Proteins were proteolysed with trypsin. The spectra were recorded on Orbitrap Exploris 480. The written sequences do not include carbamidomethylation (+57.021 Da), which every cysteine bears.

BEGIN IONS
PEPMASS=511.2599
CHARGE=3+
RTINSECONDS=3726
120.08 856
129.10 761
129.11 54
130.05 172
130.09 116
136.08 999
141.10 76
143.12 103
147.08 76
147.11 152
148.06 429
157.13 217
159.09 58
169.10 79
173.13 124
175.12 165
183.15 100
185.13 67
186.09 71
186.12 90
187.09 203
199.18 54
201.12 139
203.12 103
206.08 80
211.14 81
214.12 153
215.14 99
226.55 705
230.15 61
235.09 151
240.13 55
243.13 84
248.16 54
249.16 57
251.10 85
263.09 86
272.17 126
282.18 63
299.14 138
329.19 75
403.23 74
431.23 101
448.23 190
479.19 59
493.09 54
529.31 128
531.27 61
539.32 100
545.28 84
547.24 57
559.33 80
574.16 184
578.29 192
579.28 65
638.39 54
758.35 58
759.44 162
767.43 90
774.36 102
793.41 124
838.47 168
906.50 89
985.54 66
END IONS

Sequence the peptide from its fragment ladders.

For precursor m/z 511.2599 and charge 3+: neutral mass 1530.758 Da.

We read the y series from the C-terminus, starting from water plus a proton (19.018):
y1 147.11: +128.09 = K
y2 248.16: +101.05 = T
y4 539.32: +291.16 = a mass that would fit K + Y
y5 638.39: +99.07 = V
y6 767.43: +129.04 = E
y7 838.47: +71.04 = A
y8 985.54: +147.07 = F
Mass difference, last y ion to MH+: 546.23 = unidentified residues

b series from the N-terminal end, starting value H+ (1.007):
b2 263.09: +262.08 = a mass that would fit D + F, or M + M
b(n) 547.24: +284.15 = a mass that would fit Q + R

These steps get as far as <gap 262.08><gap 284.15>FAEV<gap 291.16>TK, leaving the gaps open.

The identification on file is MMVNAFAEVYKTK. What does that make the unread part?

262.08 = MM (calculated 262.081)
284.15 = VNA (calculated 284.148)
291.16 = YK (calculated 291.158)
Whole peptide: calculated 1530.757 Da, measured 1530.758.

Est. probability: 99%
What each peak is:
- immonium F, 120.08
- y1-H2O, 129.10
- y1-NH3, 130.09
- immonium Y, 136.08
- y1, 147.11
- y2-H2O, 230.15
- a2, 235.09
- y2, 248.16
- b2, 263.09
- y4, 539.32
- b5, 547.24
- y5, 638.39
- y6, 767.43
- y7, 838.47
- y8, 985.54